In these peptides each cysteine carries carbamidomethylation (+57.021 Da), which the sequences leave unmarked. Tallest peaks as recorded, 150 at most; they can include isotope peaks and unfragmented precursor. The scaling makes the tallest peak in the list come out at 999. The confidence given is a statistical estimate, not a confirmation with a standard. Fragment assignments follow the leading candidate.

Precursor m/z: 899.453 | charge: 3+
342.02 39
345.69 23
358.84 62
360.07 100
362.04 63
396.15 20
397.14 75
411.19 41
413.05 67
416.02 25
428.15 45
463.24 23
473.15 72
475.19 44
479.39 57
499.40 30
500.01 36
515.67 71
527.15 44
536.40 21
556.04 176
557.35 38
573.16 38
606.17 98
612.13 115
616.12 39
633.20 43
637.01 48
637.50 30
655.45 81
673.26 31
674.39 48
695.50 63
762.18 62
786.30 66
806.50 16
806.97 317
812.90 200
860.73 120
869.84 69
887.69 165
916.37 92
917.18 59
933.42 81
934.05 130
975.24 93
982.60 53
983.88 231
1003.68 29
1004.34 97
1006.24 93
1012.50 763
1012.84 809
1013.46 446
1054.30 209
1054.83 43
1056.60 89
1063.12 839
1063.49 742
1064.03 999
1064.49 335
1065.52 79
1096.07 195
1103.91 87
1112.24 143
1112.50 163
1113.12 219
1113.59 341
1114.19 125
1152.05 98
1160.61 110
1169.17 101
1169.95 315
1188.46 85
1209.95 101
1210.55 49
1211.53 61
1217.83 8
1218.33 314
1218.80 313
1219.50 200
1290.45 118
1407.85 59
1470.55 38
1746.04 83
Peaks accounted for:
536.40  y4
1210.55  y11
606.17  y11²⁺
933.42  y17²⁺
983.88  y18²⁺
1012.84  y19²⁺
1063.12  y20²⁺
1112.50  y21²⁺
1169.17  y22²⁺
1218.33  y23²⁺
812.90  y23³⁺
360.07  b3
473.15  b4
673.26  b6
1290.45  b12
1211.53  b23²⁺
975.24  y18-H2O²⁺
1003.68  y19-H2O²⁺
1054.30  y20-H2O²⁺
637.01  b12-H2O²⁺
655.45  y12²⁺ or b6-H2O
Rank 1: MEVLVTGTEDNTPVSITSSQANFKK 90%
Modified residues: none | Formula: C115H190N30O42S | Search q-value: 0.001 | From protein: PRIT domain-containing protein (A0AAU7BBB6) | Location: 2668-2692 | Observed mass: 2695.337 Da

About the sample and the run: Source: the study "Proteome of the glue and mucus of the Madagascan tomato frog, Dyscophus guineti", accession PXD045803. The sample material stems from Dyscophus guineti. Secretions in water, C8 Sep-Pak cleanup, lyophilised, urea/DTT lysis, reduction, alkylation, trypsin digest, C18 desalting; nano-LC C18 PepMap gradient on Ultimate 3000 with Q Exactive Orbitrap, label-free DDA. Recorded for this sample: time: adult. Protein digestion was performed with trypsin. Measured on Q Exactive. Fragment tolerance: 0.5 m/z.